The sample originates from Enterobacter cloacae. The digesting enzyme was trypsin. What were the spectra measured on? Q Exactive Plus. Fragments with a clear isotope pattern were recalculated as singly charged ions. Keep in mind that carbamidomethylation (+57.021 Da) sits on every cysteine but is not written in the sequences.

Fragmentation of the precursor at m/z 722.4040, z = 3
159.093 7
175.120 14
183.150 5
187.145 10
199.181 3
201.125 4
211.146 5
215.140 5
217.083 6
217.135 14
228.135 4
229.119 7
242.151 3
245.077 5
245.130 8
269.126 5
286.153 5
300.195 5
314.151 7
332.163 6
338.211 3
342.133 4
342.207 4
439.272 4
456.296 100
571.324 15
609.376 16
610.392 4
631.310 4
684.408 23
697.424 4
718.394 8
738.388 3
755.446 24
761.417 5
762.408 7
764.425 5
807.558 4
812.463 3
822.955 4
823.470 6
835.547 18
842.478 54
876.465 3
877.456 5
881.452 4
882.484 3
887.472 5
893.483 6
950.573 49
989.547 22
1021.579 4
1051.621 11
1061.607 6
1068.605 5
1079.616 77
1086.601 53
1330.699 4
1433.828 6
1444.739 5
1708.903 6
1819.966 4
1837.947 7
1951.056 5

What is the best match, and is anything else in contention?
#1 ERPLLLLDEPFSALDPALR (near certain, 99%)

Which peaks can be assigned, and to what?
y1	175.120
int. PL-CO	183.150
int. LD-CO	201.125
int. PL	211.146
int. DE-CO	217.083
int. PF-CO	217.135
int. LD	229.119
int. DE	245.077
int. PF	245.130
b2-NH3	269.126
b2	286.153
int. PFS-H2O	314.151
int. PFS	332.163
int. DEP	342.133
int. LLD	342.207
y4-NH3	439.272
y4	456.296
y5	571.324
b5	609.376
int. PFSALD	631.310
y6	684.408
y7	755.446
b7	835.547
y8	842.478
b8	950.573
y9	989.547
a9	1051.621
b9-H2O	1061.607
b9	1079.616
y10	1086.601

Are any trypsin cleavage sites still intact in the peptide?
Missed sites: 0.

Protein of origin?
Thiamine ABC transporter ATP-binding protein ThiQ (thiQ, A0A7H8U9F5), residues 147 to 165.